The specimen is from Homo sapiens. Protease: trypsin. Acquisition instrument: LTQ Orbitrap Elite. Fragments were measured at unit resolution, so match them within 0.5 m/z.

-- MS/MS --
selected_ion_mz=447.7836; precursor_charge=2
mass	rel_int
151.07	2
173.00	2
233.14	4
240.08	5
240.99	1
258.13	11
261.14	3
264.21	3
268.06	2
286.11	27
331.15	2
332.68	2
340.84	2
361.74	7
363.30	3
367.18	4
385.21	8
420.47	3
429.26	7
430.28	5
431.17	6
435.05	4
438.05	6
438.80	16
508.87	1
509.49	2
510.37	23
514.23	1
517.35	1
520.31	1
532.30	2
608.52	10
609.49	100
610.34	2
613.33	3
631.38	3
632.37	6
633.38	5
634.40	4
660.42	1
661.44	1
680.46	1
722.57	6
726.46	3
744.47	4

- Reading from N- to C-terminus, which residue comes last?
  The residue is lysine (K).

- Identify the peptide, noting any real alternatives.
  - DGIVFVLK[+4.0251]: very high, 99%

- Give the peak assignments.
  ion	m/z
a3	258.13
y2	264.21
b3	286.11
y6++	361.74
y3	363.30
b4-H2O	367.18
b4	385.21
prec-H2O++	438.80
y4	510.37
b5	532.30
y5	609.49
y5 M+1	610.34
b6-H2O	613.33
b6	631.38
y6	722.57
b7-H2O	726.46
b7	744.47